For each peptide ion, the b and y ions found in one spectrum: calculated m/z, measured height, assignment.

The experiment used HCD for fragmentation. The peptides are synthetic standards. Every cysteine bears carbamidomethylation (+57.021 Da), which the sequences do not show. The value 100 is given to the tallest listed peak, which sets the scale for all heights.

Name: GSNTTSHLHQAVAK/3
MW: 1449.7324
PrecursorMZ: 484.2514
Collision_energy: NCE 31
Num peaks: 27
145.061 93 b2
147.113 64 y1
218.150 79 y2
258.661 4 y5^2+
259.104 8 b3
317.218 17 y3
327.190 20 y6^2+
360.151 10 b4
383.732 13 y7^2+
388.255 23 y4
452.262 45 y8^2+
468.220 4 b9^2+
495.778 55 y9^2+
516.314 47 y5
532.249 5 b10^2+
546.301 100 y10^2+
567.768 7 b11^2+
596.825 91 y11^2+
617.302 3 b12^2+
653.373 41 y6
653.847 83 y12^2+
697.363 2 y13^2+
766.457 28 y7
798.374 3 b8
903.516 8 y8
990.548 8 y9
1091.596 5 y10

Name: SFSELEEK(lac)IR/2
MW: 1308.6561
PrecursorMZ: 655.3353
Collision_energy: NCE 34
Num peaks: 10
175.119 100 y1
235.108 64 b2
288.203 67 y2
322.140 10 b3
488.319 12 y3
617.362 28 y4
746.404 49 y5
859.488 64 y6
988.531 21 y7
1075.563 93 y8

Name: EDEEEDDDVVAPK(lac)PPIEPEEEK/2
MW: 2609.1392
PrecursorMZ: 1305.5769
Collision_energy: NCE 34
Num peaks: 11
245.077 3 b2
374.119 8 b3
503.162 7 b4
631.293 36 y5
760.336 8 y6
970.473 11 y8
977.285 7 b8
1067.526 100 y9
1076.354 7 b9
1364.694 13 y11
1435.731 10 y12

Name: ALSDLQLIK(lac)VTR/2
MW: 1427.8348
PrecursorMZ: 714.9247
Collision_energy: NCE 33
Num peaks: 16
175.119 41 y1
185.128 39 b2
272.160 7 b3
276.167 18 y2
375.235 19 y3
387.187 21 b4
500.271 12 b5
575.351 53 y4
628.330 6 b6
688.435 95 y5
741.414 7 b7
801.519 96 y6
929.578 100 y7
1042.662 41 y8
1157.689 31 y9
1244.721 71 y10

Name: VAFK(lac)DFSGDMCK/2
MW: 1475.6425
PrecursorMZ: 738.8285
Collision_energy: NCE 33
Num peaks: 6
147.113 86 y1
171.113 100 b2
318.181 11 b3
518.297 9 b4
610.232 18 y5
633.324 7 b5

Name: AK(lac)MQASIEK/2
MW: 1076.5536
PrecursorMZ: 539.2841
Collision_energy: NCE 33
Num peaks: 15
147.113 13 y1
272.160 52 b2
276.155 12 y2
338.187 1 y6^2+
389.239 8 y3
403.201 6 b3
403.707 1 y7^2+
476.271 15 y4
503.766 8 y8^2+
531.260 4 b4
547.309 22 y5
602.297 1 b5
675.367 25 y6
806.408 100 y7
1006.524 3 y8

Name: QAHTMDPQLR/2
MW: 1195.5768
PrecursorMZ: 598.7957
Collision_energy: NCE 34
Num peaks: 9
175.119 61 y1
288.203 8 y2
337.162 9 b3
499.248 15 y8^2+
513.314 100 y4
569.250 6 b5
759.382 13 y6
860.429 27 y7
997.488 14 y8

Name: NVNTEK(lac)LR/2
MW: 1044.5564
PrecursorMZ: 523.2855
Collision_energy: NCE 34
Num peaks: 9
175.119 13 y1
214.119 18 b2
288.203 6 y2
328.162 2 b3
488.319 13 y3
617.362 13 y4
718.409 25 y5
832.452 100 y6
931.521 2 y7

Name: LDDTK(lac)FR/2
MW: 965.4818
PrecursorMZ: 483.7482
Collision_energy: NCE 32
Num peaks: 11
175.119 20 y1
229.118 37 b2
312.179 3 y4^2+
322.187 22 y2
344.145 7 b3
369.693 1 y5^2+
445.193 3 b4
522.303 23 y3
623.351 41 y4
738.378 100 y5
853.405 92 y6

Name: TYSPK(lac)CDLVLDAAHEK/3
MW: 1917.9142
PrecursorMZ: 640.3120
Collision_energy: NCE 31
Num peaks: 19
147.113 86 y1
207.111 53 y3^2+
265.118 63 b2
276.155 15 y2
278.148 5 y5^2+
335.661 6 y6^2+
352.150 22 b3
413.214 34 y3
441.738 9 y8^2+
484.251 24 y4
498.280 6 y9^2+
555.289 91 y5
649.319 8 b5
670.315 76 y6
783.400 100 y7
809.350 15 b6
882.468 20 y8
995.552 4 y9
1110.579 20 y10